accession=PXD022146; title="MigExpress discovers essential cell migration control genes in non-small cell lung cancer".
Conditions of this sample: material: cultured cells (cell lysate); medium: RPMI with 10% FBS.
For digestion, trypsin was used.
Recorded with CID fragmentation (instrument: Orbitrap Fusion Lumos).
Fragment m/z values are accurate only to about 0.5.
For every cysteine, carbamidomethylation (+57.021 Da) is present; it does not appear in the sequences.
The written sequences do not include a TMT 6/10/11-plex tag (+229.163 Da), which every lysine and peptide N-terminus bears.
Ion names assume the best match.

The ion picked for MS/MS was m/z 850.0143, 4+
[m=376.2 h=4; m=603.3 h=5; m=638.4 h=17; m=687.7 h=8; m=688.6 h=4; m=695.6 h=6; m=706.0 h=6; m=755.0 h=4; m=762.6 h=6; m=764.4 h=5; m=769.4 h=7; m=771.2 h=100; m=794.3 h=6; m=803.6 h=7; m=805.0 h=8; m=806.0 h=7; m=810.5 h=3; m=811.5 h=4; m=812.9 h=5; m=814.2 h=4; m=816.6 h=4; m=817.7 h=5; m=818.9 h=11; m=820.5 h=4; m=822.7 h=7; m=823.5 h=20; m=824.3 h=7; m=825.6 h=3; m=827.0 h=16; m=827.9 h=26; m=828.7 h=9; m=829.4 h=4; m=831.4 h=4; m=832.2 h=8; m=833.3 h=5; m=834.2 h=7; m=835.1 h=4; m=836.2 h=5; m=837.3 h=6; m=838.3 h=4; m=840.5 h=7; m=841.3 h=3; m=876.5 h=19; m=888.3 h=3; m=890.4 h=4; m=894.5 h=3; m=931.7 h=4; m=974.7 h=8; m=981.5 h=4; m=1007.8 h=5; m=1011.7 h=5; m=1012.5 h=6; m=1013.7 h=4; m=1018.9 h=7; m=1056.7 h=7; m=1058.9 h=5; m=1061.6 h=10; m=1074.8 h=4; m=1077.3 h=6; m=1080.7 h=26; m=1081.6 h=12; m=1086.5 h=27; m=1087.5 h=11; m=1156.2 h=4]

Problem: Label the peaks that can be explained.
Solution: {"b14^3": 771.2, "y8": 1086.5, "y11^2": 823.5, "b11^2": 876.5, "b7^2": 638.4, "b10^2": 818.9, "y8 iso1": 1087.5, "y15^2": 1061.6, "y3": 603.3, "y1": 376.2}

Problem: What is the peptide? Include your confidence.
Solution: LLSFLKDVYVDSKDPVSSLQVK (prob. 0.99)

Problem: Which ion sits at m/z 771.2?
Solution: You are looking at b14^3 at m/z 771.2, which corresponds to the first 14 residues (LLSFLKDVYVDSKD), charge 3+.

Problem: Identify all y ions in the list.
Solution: y1, y3, y8, y11 and y15.

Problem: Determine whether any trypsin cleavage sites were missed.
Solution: After K6 and K13; 2 in total.